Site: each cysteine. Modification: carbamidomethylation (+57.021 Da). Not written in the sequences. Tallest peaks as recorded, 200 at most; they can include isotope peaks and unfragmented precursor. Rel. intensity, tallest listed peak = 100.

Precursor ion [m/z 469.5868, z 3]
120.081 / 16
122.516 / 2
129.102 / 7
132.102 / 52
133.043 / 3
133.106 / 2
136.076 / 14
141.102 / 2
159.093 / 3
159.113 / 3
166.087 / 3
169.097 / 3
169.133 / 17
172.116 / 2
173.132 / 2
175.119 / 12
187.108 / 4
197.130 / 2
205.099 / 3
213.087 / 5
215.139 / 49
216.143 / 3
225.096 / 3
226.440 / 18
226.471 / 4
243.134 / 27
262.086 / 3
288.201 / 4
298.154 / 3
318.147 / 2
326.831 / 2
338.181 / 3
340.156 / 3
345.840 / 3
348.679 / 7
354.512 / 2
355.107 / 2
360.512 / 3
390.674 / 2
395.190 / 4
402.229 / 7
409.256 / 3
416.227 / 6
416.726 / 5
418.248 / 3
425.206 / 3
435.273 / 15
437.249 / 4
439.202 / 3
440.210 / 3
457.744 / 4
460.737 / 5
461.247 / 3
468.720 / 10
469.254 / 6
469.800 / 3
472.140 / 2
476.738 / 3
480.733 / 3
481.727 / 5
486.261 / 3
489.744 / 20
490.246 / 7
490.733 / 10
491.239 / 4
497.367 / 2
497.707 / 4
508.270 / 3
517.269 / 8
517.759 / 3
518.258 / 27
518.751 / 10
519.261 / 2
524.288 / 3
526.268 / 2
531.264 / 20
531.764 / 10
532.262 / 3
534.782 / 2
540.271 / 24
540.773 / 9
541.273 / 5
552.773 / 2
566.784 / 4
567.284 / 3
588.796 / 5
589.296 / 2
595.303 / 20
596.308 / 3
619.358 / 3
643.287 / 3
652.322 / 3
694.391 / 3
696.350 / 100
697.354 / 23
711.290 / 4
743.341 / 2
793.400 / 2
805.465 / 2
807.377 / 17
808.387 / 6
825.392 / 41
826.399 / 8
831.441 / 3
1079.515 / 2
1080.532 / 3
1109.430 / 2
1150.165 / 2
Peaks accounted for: 132.102 -> y1+ +L, 187.108 -> b2+ +VS, 437.249 -> b4+ +IH, 524.288 -> b5+ +S, 694.391 -> b7+ +LG, 831.441 -> b8+ +H, 416.227 -> b8++, 489.744 -> b9++ +M[Oxidation], 1079.515 -> b10+ +T, 540.271 -> b10++, 588.796 -> b11++ +P, 169.097 -> b2-H2O+, 619.358 -> b6-H2O+, 480.733 -> b9-H2O++, 531.264 -> b10-H2O++, 159.113 -> a2+, 409.256 -> a4+, 338.181 -> int(SIH), 133.106 -> y1+ isotope, 416.726 -> b8++ isotope, 490.246 -> b9++ isotope, 531.764 -> b10-H2O++ isotope, 532.262 -> b10-H2O++ 2nd isotope, 540.773 -> b10++ isotope, 541.273 -> b10++ 2nd isotope, 589.296 -> b11++ isotope
Interpretation: VSIHSLGHM[Oxidation]TPVL
Confidence: 99%
PTMs: oxidation on M9; Monoisotopic mass: 1405.7388 Da; Mass error: -0.1 ppm; Explained intensity: 24%; Cleavages seen: 9 of 12; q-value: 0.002; Protein: Tubulointerstitial nephritis antigen-like (TINAGL1, Q9GZM7); Order not fixed by the main ion series: V1-S2, I3-H4, L6-G7

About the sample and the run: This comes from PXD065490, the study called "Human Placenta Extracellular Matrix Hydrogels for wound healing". The sample derives from Homo sapiens. Sample details: material: decellularized placental extracellular matrix. For digestion, trypsin was used. Measured on Orbitrap Exploris 480.